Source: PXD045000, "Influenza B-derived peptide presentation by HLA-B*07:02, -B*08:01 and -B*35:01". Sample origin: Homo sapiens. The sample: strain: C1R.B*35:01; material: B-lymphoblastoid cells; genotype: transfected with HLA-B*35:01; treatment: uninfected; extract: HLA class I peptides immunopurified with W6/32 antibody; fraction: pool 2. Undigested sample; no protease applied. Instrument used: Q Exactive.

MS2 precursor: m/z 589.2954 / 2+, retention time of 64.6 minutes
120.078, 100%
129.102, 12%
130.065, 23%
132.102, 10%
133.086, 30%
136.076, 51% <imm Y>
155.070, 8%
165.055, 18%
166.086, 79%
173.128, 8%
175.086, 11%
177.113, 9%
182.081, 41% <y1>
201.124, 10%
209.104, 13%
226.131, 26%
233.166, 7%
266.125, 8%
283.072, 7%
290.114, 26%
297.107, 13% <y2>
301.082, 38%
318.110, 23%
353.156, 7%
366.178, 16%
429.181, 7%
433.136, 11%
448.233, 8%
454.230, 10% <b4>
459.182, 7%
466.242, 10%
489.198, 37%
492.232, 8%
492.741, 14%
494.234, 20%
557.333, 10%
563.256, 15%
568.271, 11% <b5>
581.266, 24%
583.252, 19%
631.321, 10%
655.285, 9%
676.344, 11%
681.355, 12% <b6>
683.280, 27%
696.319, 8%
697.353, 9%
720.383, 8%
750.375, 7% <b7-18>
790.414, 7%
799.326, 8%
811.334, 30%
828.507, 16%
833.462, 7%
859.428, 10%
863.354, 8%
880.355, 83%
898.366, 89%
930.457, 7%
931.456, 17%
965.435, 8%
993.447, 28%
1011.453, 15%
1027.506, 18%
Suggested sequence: NPIENISLDY (confidence 90%)
Modifications: none; Chemical formula: C52H80N12O19; Error: +8.5 ppm; Intensity explained: 12%; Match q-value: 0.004; Organism: Homo sapiens; Residues whose order the peaks leave open: N1-E4, S7-L8